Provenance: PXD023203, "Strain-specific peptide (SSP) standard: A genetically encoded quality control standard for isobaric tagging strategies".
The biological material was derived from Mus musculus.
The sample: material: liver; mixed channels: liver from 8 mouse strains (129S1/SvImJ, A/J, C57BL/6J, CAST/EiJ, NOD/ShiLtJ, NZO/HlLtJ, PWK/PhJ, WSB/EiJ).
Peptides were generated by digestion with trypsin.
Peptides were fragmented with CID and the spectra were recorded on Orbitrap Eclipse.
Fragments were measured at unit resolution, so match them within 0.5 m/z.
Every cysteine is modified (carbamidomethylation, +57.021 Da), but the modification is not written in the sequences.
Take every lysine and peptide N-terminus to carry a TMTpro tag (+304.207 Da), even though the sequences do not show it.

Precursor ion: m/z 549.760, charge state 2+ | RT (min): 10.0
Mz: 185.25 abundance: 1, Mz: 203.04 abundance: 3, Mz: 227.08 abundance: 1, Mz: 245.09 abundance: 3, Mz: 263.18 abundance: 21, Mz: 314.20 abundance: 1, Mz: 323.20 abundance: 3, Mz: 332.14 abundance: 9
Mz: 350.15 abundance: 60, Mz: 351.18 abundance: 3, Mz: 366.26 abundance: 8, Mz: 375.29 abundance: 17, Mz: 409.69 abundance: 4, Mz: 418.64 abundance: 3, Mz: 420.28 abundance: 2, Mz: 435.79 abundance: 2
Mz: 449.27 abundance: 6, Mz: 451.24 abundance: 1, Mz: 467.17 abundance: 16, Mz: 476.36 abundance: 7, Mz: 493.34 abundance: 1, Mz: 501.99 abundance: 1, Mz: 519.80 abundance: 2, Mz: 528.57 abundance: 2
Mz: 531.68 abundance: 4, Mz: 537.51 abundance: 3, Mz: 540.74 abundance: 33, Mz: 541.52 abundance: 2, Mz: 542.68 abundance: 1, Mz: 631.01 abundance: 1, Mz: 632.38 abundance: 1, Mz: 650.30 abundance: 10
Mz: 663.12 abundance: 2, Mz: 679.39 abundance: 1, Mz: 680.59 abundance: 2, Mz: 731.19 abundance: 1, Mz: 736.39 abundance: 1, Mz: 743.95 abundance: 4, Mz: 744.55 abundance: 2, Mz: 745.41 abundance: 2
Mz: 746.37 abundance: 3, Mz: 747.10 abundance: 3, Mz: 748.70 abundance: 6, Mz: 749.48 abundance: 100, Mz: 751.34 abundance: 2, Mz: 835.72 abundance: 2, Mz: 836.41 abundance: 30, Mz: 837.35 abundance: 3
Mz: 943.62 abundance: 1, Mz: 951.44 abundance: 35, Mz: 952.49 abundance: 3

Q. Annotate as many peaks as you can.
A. y2-H2O at 245.09, y2 at 263.18, y3-H2O at 332.14, y3 at 350.15, y3 isotope at 351.18, b1 at 420.28, y4 at 449.27, precursor-H2O++ at 540.74, b3 at 650.30, b4 at 749.48, b5 at 836.41, b5 isotope at 837.35, b6 at 951.44, b6 isotope at 952.49

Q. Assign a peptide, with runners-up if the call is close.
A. {"DETVSDE": 0.98}

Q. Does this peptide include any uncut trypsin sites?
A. None present.